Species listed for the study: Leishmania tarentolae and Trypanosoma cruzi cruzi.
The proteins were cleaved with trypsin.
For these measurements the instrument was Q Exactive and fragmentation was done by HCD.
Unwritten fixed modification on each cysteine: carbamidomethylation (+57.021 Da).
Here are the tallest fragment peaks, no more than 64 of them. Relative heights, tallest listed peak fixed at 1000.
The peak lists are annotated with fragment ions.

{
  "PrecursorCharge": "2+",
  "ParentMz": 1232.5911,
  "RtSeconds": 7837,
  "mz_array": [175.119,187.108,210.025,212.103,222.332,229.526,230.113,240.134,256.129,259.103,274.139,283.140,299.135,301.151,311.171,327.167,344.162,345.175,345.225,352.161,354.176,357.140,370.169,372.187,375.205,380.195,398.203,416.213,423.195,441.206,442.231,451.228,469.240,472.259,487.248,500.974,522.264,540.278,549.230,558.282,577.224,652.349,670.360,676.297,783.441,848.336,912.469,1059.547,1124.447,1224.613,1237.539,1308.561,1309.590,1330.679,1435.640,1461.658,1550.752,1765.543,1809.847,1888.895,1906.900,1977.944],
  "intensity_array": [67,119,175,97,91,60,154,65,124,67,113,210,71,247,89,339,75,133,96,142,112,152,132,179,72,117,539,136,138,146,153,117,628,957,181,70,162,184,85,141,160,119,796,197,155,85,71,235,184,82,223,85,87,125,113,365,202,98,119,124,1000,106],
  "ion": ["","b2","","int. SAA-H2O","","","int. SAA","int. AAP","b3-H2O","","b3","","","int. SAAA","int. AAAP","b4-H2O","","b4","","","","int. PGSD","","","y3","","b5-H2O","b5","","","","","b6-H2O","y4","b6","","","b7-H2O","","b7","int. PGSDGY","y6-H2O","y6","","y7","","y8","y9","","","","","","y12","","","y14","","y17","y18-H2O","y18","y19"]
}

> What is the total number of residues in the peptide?
The peptide has 25 residues.

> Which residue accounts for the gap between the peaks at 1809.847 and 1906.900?
Peak-to-peak difference 97.053; matches proline (P), residue mass 97.053.

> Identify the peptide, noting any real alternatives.
SVSAAAAPGSDGYVGDFEIPTPPMK - near certain

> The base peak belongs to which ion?
Peak m/z 1906.900 -> y18: the last 18 residues (PGSDGYVGDFEIPTPPMK), charge 1+.

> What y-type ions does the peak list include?
y3, y4, y6, y7, y8, y9, y12, y14, y17, y18 and y19.

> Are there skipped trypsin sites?
Missed cleavages: none.